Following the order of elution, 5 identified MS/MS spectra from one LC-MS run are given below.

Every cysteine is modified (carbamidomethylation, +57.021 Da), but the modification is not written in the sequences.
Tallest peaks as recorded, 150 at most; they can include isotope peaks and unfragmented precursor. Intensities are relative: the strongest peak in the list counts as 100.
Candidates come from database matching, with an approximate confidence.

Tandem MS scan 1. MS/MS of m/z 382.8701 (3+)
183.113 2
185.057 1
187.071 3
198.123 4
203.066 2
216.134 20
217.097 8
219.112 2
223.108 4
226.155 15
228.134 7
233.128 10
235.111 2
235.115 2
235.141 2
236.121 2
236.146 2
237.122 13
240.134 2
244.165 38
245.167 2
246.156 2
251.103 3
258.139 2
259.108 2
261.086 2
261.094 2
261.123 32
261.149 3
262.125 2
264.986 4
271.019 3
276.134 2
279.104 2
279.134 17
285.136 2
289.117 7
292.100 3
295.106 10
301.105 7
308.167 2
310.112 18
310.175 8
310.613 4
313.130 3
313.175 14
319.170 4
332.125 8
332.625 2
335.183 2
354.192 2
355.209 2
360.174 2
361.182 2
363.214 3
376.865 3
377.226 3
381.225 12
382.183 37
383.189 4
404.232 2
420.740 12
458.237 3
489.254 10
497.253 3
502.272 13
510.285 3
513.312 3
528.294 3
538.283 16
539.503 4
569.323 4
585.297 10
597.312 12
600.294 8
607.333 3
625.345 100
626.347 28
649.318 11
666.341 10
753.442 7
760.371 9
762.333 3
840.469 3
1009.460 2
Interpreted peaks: 244.165 y2 +PK | 381.225 y3 +H | 528.294 y4 +F | 625.345 y5 +P | 313.175 y5++ | 753.442 y6 +K | 377.226 y6++ | 840.469 y7 +S | 420.740 y7++ | 502.272 y8++ +Y | 335.183 y8+++ | 226.155 y2-H2O | 363.214 y3-H2O | 510.285 y4-H2O | 289.117 b2-H2O | 279.134 a2 | 376.865 precursor-H2O+++ | 245.167 y2 M+1 | 626.347 y5 M+1
Call: (ac)-TYSKPFHPK (confidence 0.99)
Modified residues: acetylation on the N-terminus; Molecular formula: C55H79N13O14; Calculated monoisotopic mass: 1145.5869 Da; Protein: Interleukin-8 (CXCL8, P10145)

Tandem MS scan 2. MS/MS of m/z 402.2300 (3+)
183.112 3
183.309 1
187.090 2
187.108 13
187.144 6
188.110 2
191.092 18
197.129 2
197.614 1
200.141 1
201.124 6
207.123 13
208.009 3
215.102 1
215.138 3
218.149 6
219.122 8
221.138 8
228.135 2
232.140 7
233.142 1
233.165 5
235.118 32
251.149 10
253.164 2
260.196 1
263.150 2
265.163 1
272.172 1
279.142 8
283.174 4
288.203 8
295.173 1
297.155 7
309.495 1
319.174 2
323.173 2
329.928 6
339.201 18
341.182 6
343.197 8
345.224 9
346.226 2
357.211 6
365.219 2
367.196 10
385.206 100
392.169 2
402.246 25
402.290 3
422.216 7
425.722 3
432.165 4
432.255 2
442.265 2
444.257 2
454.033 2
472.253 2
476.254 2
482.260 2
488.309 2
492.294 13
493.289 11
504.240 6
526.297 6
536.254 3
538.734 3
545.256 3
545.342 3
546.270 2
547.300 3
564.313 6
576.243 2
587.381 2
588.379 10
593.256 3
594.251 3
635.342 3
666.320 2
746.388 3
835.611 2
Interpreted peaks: 218.149 y2 +AK | 365.219 y3 +F | 183.112 y3++ | 564.313 y5 +AQ | 215.138 b2 +TL | 343.197 b3 +Q | 442.265 b4 +V | 200.141 y2-H2O | 201.124 y2-NH3 | 476.254 y4-NH3 | 746.388 y7-NH3 | 197.129 b2-H2O | 187.144 a2
Call: TLQVQAAQFAK (confidence 0.90)
Modified residues: none; Molecular formula: C54H89N15O16; Calculated monoisotopic mass: 1203.6612 Da; Protein: Biogenesis of lysosome-related organelles complex 1 subunit 1 (BLOC1S1, P78537)

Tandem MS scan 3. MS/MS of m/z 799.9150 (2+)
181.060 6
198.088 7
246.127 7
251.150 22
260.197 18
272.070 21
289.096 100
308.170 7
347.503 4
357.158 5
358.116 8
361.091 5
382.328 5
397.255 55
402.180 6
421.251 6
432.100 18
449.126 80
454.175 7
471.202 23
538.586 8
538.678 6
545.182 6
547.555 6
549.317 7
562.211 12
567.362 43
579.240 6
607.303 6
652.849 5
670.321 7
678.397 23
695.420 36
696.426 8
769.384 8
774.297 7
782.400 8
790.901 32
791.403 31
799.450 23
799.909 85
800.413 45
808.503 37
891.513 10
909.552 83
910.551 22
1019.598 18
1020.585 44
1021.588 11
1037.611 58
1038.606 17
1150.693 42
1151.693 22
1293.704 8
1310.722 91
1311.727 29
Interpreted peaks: 260.197 y2 +LK | 397.255 y3 +H | 567.362 y5 +GI | 695.420 y6 +Q | 808.503 y7 +L | 909.552 y8 +T | 1037.611 y9 +Q | 1150.693 y10 +L | 1310.722 y11 +C | 289.096 b2 +CQ | 449.126 b3 +C | 562.211 b4 +L | 670.321 b11++ | 678.397 y6-NH3 | 1019.598 y9-H2O | 1020.585 y9-NH3 | 1293.704 y11-NH3 | 272.070 b2-NH3 | 432.100 b3-NH3 | 545.182 b4-NH3 | 774.297 b6-NH3 | 790.901 precursor-H2O++ | 799.909 precursor++ | 251.150 internal IH | 308.170 internal GIH | 402.180 internal QCL | 696.426 y6 M+1 | 791.403 precursor-H2O++ M+1 | 800.413 precursor++ M+1 | 910.551 y8 M+1 | 1021.588 y9-NH3 M+1 | 1038.606 y9 M+1 | 1151.693 y10 M+1 | 1311.727 y11 M+1
Call: CQCLQTLQGIHLK (confidence 0.99)
Modified residues: only the fixed ones; Molecular formula: C67H115N21O20S2; Calculated monoisotopic mass: 1597.8069 Da

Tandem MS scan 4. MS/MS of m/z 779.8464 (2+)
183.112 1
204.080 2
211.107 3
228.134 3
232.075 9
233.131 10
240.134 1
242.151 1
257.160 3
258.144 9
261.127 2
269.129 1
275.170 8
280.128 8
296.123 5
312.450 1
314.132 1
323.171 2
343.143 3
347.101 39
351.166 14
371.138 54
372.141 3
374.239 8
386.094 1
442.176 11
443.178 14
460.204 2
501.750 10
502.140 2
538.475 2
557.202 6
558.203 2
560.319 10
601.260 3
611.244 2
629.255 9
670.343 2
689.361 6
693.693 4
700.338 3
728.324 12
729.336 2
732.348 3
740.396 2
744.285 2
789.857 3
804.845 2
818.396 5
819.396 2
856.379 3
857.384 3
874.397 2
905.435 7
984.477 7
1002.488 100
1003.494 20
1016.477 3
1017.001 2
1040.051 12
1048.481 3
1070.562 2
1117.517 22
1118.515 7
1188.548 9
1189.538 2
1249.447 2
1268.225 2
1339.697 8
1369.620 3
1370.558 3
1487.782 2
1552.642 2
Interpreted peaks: 275.170 y2 +QK | 374.239 y3 +V | 560.319 y4 +W | 689.361 y5 +E | 818.396 y6 +E | 905.435 y7 +S | 1002.488 y8 +P | 501.750 y8++ | 1117.517 y9 +D | 1188.548 y10 +A | 211.107 b2 +(pyro)-QV | 371.138 b3 +C | 442.176 b4 +A | 557.202 b5 +D | 257.160 y2-H2O | 258.144 y2-NH3 | 984.477 y8-H2O | 183.112 a2 | 343.143 a3 | 204.080 internal CA-CO | 228.134 internal VQ | 232.075 internal CA | 296.123 internal PSE-H2O | 314.132 internal PSE | 347.101 internal CAD | 443.178 internal PSEE | 629.255 internal PSEEW | 728.324 internal PSEEWV | 372.141 b3 M+1 | 558.203 b5 M+1 | 819.396 y6 M+1 | 1003.494 y8 M+1 | 1118.515 y9 M+1
Call: (pyro)-QVCADPSEEWVQK (confidence 0.99)
Modified residues: cyclisation to pyroglutamate on the N-terminus; Molecular formula: C67H99N17O24S; Calculated monoisotopic mass: 1557.6770 Da

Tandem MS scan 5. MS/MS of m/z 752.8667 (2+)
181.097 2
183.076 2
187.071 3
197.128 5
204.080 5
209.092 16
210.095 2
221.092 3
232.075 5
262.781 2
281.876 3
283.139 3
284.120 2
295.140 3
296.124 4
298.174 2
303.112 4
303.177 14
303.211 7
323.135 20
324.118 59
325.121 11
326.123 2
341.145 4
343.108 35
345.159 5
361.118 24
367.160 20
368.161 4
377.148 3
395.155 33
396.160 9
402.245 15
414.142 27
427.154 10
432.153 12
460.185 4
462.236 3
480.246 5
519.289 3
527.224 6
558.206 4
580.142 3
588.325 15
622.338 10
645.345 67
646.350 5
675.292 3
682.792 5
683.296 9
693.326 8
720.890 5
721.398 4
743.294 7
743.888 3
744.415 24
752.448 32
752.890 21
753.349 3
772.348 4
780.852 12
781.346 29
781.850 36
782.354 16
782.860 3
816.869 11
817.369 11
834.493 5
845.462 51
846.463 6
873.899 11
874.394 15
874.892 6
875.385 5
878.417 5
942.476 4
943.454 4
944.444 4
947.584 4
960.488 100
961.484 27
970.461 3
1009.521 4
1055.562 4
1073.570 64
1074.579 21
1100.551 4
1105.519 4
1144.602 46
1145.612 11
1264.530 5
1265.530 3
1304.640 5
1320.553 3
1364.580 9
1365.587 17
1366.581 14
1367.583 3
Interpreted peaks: 303.177 y2 +QR | 402.245 y3 +V | 588.325 y4 +W | 645.345 y5 +G | 744.415 y6 +V | 845.462 y7 +T | 960.488 y8 +D | 1073.570 y9 +L | 1144.602 y10 +A | 1304.640 y11 +C | 361.118 b3 +EAC | 432.153 b4 +A | 942.476 y8-H2O | 943.454 y8-NH3 | 1055.562 y9-H2O | 183.076 b2-H2O | 343.108 b3-H2O | 414.142 b4-H2O | 527.224 b5-H2O | 743.294 b7-H2O | 204.080 internal AC-CO | 232.075 internal AC | 303.112 internal ACA | 345.159 internal CAL | 460.185 internal CALD | 646.350 y5 M+1 | 846.463 y7 M+1 | 961.484 y8 M+1 | 1074.579 y9 M+1 | 1145.612 y10 M+1
Call: EACALDTVGWVQR (confidence 0.99)
Modified residues: only the fixed ones; Molecular formula: C64H101N19O21S; Calculated monoisotopic mass: 1503.7140 Da; Protein: C-C motif chemokine 1 (CCL1, P22362)

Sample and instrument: The origin of the sample is Homo sapiens. Sample conditions: material: exosomes (extracellular vesicles) from AML blasts; clinical group: acute myeloid leukemia; method: LC-MS/MS, Q Exactive. Digested with trypsin. Fragmentation by HCD.